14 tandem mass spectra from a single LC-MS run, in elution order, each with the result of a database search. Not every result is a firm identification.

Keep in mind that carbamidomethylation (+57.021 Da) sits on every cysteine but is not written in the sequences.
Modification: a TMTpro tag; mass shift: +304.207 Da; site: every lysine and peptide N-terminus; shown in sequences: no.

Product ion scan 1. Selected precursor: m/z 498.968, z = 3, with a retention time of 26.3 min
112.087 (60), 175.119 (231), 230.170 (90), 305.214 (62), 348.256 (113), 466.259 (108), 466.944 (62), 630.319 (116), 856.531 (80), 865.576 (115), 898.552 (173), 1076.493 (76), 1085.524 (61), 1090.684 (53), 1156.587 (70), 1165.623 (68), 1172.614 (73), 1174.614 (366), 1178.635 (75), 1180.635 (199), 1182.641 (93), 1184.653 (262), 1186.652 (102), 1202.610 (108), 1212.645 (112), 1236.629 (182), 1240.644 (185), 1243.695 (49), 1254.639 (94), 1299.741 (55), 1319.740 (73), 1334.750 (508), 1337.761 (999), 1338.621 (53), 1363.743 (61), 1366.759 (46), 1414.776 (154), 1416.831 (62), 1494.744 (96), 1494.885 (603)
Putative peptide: QKPQTER (confidence 90%)
Explained intensity: 20%
Cleavages seen: 3 of 6
Precursor neutral mass: 1493.882 Da
Order taken from the database: Q1-K2, P3-Q4, T5-E6
Labelled peaks: 112.09: imm R-17; 175.12: y1; 305.21: cleaved tag; 630.32: y5; 865.58: b2; 1090.68: b4; 1494.89: precursor

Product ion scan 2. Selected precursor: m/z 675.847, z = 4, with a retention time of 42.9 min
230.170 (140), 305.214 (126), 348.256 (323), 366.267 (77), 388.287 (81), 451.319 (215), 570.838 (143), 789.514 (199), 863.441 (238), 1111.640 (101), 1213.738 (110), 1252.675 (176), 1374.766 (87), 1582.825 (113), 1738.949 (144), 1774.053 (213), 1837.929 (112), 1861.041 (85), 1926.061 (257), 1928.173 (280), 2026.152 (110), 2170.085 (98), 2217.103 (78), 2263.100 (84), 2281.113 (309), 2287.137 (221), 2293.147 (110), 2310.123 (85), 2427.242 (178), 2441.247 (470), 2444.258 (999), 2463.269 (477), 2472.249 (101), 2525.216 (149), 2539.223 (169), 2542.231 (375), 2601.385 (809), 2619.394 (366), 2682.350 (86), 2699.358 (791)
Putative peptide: VSGAEDGERS[Phospho]DSKQDK (confidence 55%); alternatively VSGAEDGERSDS[Phospho]KQDK (confidence 5%)
These differ only in where the modification sits.
Precursor neutral mass: 2699.359 Da
Labelled peaks under the best match: 305.21: cleaved tag; 451.32: y1; 863.44: b6; 1213.74: y5; 1837.93: y10

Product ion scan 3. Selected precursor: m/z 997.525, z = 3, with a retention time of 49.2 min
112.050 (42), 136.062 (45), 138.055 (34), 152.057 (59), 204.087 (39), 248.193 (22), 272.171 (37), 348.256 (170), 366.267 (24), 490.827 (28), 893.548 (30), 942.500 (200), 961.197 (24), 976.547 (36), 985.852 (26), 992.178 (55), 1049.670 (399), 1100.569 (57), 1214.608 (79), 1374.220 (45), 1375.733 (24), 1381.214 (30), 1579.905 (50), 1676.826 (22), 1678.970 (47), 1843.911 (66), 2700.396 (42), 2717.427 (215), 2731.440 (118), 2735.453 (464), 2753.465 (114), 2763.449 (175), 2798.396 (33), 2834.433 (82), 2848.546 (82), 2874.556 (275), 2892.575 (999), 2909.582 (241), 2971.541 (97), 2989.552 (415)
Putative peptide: RSKS[Phospho]PASTSSVNGTPGSQLSTPR (confidence 85%)
Explained intensity: 19%
Cleavages seen: 6 of 22
Protein match: Serine/threonine-protein kinase DCLK1 (Dclk1, A0A8I5ZWQ8)
Residues: 304-326
Precursor neutral mass: 2989.553 Da
Order taken from the database: R1-K3, P5-V11, G13-T14, P15-T21, P22-R23
Labelled peaks: 272.17: y2; 490.83: b3^2; 942.50: y9; 1049.67: b4-98; 1100.57: y11; 1214.61: y12; 1579.91: b10-98; 1678.97: b11-98; 1843.91: y19

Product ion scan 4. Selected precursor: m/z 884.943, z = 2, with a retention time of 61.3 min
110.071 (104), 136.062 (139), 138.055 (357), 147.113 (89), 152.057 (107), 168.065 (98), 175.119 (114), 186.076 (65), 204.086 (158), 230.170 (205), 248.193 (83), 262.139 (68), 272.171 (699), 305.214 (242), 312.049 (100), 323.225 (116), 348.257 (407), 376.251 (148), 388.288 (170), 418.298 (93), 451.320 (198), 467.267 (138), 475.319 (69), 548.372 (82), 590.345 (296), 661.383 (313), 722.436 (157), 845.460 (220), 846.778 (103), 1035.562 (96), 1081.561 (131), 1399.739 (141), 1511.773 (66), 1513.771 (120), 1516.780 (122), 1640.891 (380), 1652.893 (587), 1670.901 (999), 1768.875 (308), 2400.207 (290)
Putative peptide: AVDAPPSSVTST[Phospho]PR (confidence 55%); alternatively AVDAPPS[Phospho]SVTSTPR (confidence 10%); alternatively AVDAPPSSVTS[Phospho]TPR (confidence 10%); alternatively AVDAPPSS[Phospho]VTSTPR (confidence 10%)
These differ only in where the modification sits.
Protein match: Similar to CLIP-170-related protein (Predicted) (Clip3, A6J9W1)
Residues: 363-376
Precursor neutral mass: 1767.871 Da
Labelled peaks under the best match: 175.12: y1; 272.17: y2; 305.21: cleaved tag; 348.26: a1; 376.25: b1; 475.32: b2; 590.35: b3; 661.38: b4; 1081.56: y11-98; 1399.74: b12-98; 1768.88: precursor

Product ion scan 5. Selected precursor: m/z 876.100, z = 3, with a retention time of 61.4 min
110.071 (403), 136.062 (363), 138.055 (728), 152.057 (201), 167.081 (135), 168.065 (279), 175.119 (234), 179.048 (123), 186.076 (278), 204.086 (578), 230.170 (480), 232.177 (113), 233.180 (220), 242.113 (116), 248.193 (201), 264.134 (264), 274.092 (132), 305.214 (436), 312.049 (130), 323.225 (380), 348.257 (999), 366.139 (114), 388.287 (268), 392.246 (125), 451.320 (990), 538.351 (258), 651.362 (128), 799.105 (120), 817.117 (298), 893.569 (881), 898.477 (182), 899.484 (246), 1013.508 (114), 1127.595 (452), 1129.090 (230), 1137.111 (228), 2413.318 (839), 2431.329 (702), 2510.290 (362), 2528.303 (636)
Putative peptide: KSS[Phospho]PS[Phospho]TGSLDSGSESK (confidence 30%); alternatively KSS[Phospho]PSTGS[Phospho]LDSGSESK (confidence 25%); alternatively KSS[Phospho]PST[Phospho]GSLDSGSESK (confidence 15%)
These differ only in where the modification sits.
Precursor neutral mass: 2625.278 Da
Labelled peaks under the best match: 305.21: cleaved tag; 451.32: y1; 538.35: y2; 893.57: b3-98; 898.48: y6; 1013.51: y7

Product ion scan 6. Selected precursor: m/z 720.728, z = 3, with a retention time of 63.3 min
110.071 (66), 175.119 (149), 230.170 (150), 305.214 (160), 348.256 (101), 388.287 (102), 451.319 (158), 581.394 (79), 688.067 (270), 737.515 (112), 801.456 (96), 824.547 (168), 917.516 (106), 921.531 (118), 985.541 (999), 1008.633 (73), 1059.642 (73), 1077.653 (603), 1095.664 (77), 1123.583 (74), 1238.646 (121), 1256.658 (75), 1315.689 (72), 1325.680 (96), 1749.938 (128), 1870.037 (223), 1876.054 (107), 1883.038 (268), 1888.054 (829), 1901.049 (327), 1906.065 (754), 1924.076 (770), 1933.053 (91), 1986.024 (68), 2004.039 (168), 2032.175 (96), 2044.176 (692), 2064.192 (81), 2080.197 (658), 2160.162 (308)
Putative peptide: KSPSS[Phospho]PSLGSLQQR (confidence 85%)
Explained intensity: 33%
Cleavages seen: 6 of 13
Protein match: Similar to CLIP-170-related protein (Predicted) (Clip3, A6J9W1)
Residues: 398-411
Precursor neutral mass: 2159.162 Da
Order taken from the database: P3-S4, P6-S7, L8-Q13
Labelled peaks: 175.12: y1; 305.21: cleaved tag; 688.07: precursor-98^3; 737.52: b1; 801.46: y7; 824.55: b2; 985.54: y9; 1008.63: b4; 1077.65: b5-98; 1238.65: y12-98; 1325.68: y13-98; 2160.16: precursor

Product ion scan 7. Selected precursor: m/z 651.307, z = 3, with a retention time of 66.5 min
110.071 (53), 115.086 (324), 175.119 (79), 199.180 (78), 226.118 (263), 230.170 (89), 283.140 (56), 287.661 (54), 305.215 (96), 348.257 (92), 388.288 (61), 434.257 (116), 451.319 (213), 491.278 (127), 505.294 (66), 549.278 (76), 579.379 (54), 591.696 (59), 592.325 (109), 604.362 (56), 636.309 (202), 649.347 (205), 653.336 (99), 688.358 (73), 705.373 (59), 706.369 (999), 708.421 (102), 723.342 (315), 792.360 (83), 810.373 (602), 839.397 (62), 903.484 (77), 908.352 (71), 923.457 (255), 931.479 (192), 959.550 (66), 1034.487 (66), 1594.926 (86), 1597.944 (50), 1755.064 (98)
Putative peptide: EASGGPQLSSSASFS[Phospho]R (confidence 50%); alternatively EASGGPQLSSSAS[Phospho]FSR (confidence 45%)
These differ only in where the modification sits.
Protein match: Phosphatidylglycerophosphatase and protein-tyrosine phosphatase 1 (Ptpmt1, A6HN92)
Residues: 23-38
Precursor neutral mass: 1950.899 Da
Labelled peaks under the best match: 175.12: y1; 226.12: internal PQ; 283.14: internal GPQ; 305.22: cleaved tag; 434.26: b1; 505.29: b2; 549.28: y5-98; 592.33: b3; 636.31: y6-98; 649.35: b4; 688.36: b5-18; 706.37: b5; 723.34: y7-98; 810.37: y8-98; 903.48: a7; 908.35: y8; 923.46: y9-98; 931.48: b7

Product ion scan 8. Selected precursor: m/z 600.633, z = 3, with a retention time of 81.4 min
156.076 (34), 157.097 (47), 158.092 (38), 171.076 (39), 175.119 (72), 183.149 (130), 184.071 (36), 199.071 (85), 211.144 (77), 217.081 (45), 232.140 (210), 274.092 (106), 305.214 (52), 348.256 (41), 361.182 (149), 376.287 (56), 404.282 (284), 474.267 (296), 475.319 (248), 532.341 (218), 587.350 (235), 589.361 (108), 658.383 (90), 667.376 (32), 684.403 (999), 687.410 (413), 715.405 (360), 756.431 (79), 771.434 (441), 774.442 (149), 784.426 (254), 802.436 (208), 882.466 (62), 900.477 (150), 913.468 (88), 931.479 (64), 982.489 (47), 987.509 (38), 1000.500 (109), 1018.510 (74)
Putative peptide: VAGGS[Phospho]GSESPLLEGR (confidence 95%)
Explained intensity: 77%
Cleavages seen: 13 of 14
Precursor neutral mass: 1798.877 Da
Order taken from the database: S5-G6
Labelled peaks: 158.09: y1-17; 175.12: y1; 183.15: internal PL-28; 199.07: internal SE-18; 211.14: internal PL; 217.08: internal SE; 232.14: y2; 305.21: cleaved tag; 361.18: y3; 376.29: a1; 404.28: b1; 474.27: y4; 475.32: b2; 532.34: b3; 587.35: y5; 589.36: b4; 658.38: b5-98; 667.38: y6-17; 684.40: y6; 715.41: b6-98; 771.43: y7; 802.44: b7-98; 882.47: y8-18; 900.48: y8; 931.48: b8-98; 987.51: y9; 1018.51: b9-98

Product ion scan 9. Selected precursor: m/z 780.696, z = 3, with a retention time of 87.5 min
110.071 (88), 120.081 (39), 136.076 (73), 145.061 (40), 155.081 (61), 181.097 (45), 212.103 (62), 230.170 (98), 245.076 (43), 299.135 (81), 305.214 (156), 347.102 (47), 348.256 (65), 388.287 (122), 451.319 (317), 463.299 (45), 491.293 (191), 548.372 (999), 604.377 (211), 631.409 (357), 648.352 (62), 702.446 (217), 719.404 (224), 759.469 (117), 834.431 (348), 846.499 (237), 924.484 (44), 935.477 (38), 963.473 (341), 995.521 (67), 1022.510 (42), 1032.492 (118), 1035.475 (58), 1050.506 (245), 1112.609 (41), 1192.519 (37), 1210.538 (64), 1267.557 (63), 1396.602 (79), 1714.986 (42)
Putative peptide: WIDDESCGESGAT[Phospho]PK (confidence 99%)
Explained intensity: 81%
Cleavages seen: 11 of 14
Protein match: Archaemetzincin-2 (Amz2, Q400C7)
Residues: 314-328
Precursor neutral mass: 2339.066 Da
Order taken from the database: S10-T13
Labelled peaks: 145.06: internal SG; 245.08: internal DE; 305.21: cleaved tag; 347.10: internal CGE; 451.32: y1; 463.30: a1; 491.29: b1; 548.37: y2; 604.38: b2; 631.41: y3-98; 702.45: y4-98; 719.40: b3; 759.47: y5-98; 834.43: b4; 846.50: y6-98; 935.48: a5; 963.47: b5; 1022.51: a6; 1032.49: b6-18; 1050.51: b6; 1192.52: b7-18; 1210.54: b7; 1267.56: b8; 1396.60: b9

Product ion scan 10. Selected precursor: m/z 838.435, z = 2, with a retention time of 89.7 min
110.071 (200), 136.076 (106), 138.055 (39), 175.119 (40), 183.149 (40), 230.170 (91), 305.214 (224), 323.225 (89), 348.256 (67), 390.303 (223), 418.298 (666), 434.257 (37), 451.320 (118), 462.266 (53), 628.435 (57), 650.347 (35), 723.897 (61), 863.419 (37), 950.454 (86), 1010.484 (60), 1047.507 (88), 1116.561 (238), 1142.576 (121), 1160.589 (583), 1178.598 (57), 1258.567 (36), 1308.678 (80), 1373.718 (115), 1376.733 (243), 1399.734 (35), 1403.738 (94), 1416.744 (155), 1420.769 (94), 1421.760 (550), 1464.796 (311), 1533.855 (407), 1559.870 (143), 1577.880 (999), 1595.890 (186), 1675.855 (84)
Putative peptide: LPISS[Phospho]GSTSSSRI (confidence 40%); alternatively LPISSGS[Phospho]TSSSRI (confidence 30%); alternatively LPIS[Phospho]SGSTSSSRI (confidence 25%)
These differ only in where the modification sits.
Precursor neutral mass: 1674.855 Da
Labelled peaks under the best match: 305.21: cleaved tag; 390.30: a1; 418.30: b1; 462.27: y4; 628.44: b3; 650.35: y6; 723.90: b12-98^2; 863.42: y9-98; 950.45: y10-98; 1160.59: y12-98; 1258.57: y12; 1675.86: precursor

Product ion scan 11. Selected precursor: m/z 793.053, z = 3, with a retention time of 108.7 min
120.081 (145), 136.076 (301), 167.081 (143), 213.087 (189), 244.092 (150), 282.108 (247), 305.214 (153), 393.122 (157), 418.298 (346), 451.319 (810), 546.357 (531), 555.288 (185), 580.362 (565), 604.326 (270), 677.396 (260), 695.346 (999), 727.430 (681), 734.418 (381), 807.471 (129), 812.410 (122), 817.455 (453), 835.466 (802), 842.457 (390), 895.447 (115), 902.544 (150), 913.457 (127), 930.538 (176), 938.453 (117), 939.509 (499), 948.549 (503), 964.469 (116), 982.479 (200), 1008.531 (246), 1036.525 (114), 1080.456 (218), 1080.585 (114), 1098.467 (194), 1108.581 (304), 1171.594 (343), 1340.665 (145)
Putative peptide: IQMGTLCYS[Phospho]PDFEK (confidence 99%)
Explained intensity: 70%
Cleavages seen: 12 of 13
Protein match: Glutathione S-transferase (Gstm6, F7F2N4)
Residues: 109-122
Precursor neutral mass: 2376.137 Da
Order taken from the database: Y8-S9
Labelled peaks: 120.08: imm F; 136.08: imm Y; 213.09: internal PD; 305.21: cleaved tag; 418.30: b1; 451.32: y1; 546.36: b2; 580.36: y2; 677.40: b3; 727.43: y3; 734.42: b4; 807.47: a5; 817.46: b5-18; 835.47: b5; 842.46: y4; 930.54: b6-18; 939.51: y5; 948.55: b6; 1008.53: y6-98; 1080.59: a7; 1108.58: b7; 1171.59: y7-98; 1340.67: b9-98

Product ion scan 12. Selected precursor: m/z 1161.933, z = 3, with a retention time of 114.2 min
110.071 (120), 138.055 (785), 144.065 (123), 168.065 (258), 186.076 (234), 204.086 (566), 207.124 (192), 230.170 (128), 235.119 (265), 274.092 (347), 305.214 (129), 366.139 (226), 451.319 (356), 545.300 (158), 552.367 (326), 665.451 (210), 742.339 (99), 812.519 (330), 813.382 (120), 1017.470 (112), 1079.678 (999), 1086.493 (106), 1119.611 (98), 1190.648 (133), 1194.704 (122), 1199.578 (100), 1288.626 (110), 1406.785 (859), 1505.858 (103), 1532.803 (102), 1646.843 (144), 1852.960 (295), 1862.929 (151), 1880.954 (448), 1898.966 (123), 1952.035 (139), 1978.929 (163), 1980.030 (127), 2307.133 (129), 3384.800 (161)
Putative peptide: GNS[Phospho]GLGFSIAGGIDNPHVPDDPGIFITK (confidence 99%)
Explained intensity: 63%
Cleavages seen: 12 of 27
Protein match: Disks large homolog 3 (Dlg3, Q62936)
Residues: 155-182
Precursor neutral mass: 3482.777 Da
Order taken from the database: G1-L5, G6-F7, I9-A10, G11-H17, P19-D20, P22-I24
Labelled peaks: 110.07: imm H; 207.12: internal PH-28; 235.12: internal PH; 305.21: cleaved tag; 451.32: y1; 545.30: b3-98; 552.37: y2; 665.45: y3; 812.52: y4; 813.38: b5; 1017.47: b7; 1079.68: y7; 1086.49: b8-18; 1119.61: b9-98; 1190.65: y20^2; 1194.70: y8; 1199.58: b9-18; 1288.63: b10; 1406.79: y10; 1505.86: y11; 1532.80: b14-98; 1646.84: b15-98; 1880.95: b17-98; 1978.93: b17; 1980.03: b18-98; 2307.13: b21-98

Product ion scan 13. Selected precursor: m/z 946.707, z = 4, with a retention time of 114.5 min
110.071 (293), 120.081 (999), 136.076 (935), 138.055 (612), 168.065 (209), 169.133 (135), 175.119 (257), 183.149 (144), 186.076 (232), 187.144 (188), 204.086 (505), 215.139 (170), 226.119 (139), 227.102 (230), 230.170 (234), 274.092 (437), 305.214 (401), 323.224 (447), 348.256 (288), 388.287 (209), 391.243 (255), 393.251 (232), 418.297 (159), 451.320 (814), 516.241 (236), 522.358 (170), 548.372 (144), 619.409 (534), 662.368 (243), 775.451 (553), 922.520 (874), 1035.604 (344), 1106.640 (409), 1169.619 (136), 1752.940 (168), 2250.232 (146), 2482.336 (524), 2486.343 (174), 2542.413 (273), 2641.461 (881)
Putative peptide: ELDLFLAYYVQEQDSGQSGS[Phospho]PSHNDPAK (confidence 35%); alternatively ELDLFLAYY[Phospho]VQEQDSGQSGSPSHNDPAK (confidence 15%); alternatively ELDLFLAYYVQEQDS[Phospho]GQSGSPSHNDPAK (confidence 15%); alternatively ELDLFLAYYVQEQDSGQS[Phospho]GSPSHNDPAK (confidence 10%)
These differ only in where the modification sits.
Precursor neutral mass: 3782.799 Da
Labelled peaks under the best match: 110.07: imm H; 120.08: imm F; 136.08: imm Y; 305.21: cleaved tag; 451.32: y1; 522.36: y2; 619.41: y3; 662.37: b3; 775.45: b4; 922.52: b5; 1035.60: b6; 1106.64: b7; 1169.62: y8

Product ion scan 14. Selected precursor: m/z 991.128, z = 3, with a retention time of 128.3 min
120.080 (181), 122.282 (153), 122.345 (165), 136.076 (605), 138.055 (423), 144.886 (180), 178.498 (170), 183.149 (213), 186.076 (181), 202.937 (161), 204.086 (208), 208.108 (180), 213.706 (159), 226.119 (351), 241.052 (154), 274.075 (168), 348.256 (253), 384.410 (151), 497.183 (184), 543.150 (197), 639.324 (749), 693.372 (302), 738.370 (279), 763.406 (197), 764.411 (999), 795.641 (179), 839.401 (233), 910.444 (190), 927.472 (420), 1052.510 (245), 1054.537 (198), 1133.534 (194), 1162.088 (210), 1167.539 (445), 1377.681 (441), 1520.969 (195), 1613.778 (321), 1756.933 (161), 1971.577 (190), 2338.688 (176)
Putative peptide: ESTAAYQTSSS[Phospho]PPIDAAAAEPYGFR (confidence 55%); alternatively ESTAAYQTS[Phospho]SSPPIDAAAAEPYGFR (confidence 15%); alternatively ESTAAYQT[Phospho]SSSPPIDAAAAEPYGFR (confidence 10%); alternatively ESTAAYQTSS[Phospho]SPPIDAAAAEPYGFR (confidence 10%)
These differ only in where the modification sits.
Protein match: Microtubule-associated protein 1B (Map1b, P15205)
Residues: 1802-1826
Precursor neutral mass: 2970.362 Da
Labelled peaks under the best match: 120.08: imm F; 136.08: imm Y; 639.32: y5; 693.37: b4; 764.41: b5; 839.40: y7; 910.44: y8; 927.47: b6; 1052.51: y10; 1167.54: y11; 1377.68: y13

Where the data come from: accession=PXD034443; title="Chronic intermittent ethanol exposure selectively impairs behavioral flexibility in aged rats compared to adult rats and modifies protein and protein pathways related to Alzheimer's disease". The specimen is from Rattus norvegicus. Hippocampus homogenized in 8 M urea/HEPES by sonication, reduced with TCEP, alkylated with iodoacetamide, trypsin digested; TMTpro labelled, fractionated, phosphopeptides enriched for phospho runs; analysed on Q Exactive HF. Sample details: material: hippocampus; time: aged (70 weeks old at start); extract: phosphopeptide enrichment; tmt mix: ethanol gavage and water gavage rats; fraction: 5. Digested with trypsin. MS instrument: Q Exactive HF.